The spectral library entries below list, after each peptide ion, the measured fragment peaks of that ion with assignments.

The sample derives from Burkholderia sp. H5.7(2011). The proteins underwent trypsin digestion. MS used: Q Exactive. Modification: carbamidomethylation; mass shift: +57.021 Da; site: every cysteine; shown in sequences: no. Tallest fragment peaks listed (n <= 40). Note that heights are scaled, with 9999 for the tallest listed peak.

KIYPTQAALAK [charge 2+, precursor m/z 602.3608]
	84.081: 6547 Imm-K-17
	86.097: 1477 Imm-L/I
	101.108: 879 a1
	104.053: 1073
	129.103: 9999 y1-18
	130.087: 815 y1-17
	136.076: 728 Imm-Y
	147.113: 1439 y1
	158.093: 753
	175.119: 855
	186.088: 1006
	197.165: 1339
	213.086: 718
	218.150: 1073 y2
	224.176: 632 b2-18
	242.187: 904 b2
	247.145: 1907
	274.188: 699
	377.255: 934 a3
	387.239: 1041 b3-18
	398.204: 579 int. PTQA
	400.238: 901 y8(2+)
	405.250: 1268 b3
	460.251: 675
	469.242: 953 int. PTQAA
	473.310: 1029 y5
	481.769: 1075 y9(2+)
	574.068: 561
	582.328: 976 int. PTQAAL
	702.425: 696
	733.368: 1029
	745.387: 661
	785.494: 594
	799.470: 5869 y8
	832.436: 738
	873.483: 620 b8
	886.490: 561
	962.533: 5268 y9
	975.441: 816
	1075.613: 1011 y10
Conf.: 99%